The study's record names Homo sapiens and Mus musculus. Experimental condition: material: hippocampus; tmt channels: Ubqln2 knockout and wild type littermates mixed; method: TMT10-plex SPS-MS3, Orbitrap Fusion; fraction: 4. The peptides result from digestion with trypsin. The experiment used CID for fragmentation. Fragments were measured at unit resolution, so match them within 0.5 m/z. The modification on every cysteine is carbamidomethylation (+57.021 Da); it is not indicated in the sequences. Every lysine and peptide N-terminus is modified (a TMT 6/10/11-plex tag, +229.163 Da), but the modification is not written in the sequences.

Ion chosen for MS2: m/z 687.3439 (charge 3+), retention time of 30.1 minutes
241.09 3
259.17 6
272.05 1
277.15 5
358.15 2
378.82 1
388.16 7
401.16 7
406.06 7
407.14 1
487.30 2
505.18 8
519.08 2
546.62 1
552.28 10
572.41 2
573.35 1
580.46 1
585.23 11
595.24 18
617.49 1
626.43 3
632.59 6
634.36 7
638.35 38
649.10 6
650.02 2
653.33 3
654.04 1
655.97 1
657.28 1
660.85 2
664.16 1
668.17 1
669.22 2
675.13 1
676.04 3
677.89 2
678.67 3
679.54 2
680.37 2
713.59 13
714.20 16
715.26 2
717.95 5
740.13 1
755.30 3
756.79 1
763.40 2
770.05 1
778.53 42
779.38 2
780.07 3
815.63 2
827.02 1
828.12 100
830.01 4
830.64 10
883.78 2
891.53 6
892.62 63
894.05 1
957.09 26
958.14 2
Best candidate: GNPQEGKQEEVEEE (prob. 0.99)
Modified residues: only the fixed ones
Elemental formula: C80[13C]8H140N20[15N]2O34
Calculated mass: 2059.0111 Da
Matched intensity: 66%
Source protein: Choline transporter-like protein (Slc44a2, A0A1L1SU40)
Residues: 157-170
Organism: Mus musculus
Measured neutral mass: 2059.010 Da
Order not fixed by the main ion series: G1-N2, P3-Q4, G6-K7, Q8-E9
Peak assignments: 277.15 is y2; 388.16 is y3-H2O; 401.16 is b2; 406.06 is y3; 407.14 is y3+i; 505.18 is y4; 585.23 is b7²⁺; 626.43 is b4; 634.36 is y5; 653.33 is y9²⁺; 714.20 is b9²⁺; 717.95 is y10²⁺; 755.30 is b5; 778.53 is b10²⁺; 828.12 is b11²⁺; 830.64 is y12²⁺; 891.53 is y7; 892.62 is b12²⁺; 957.09 is b13²⁺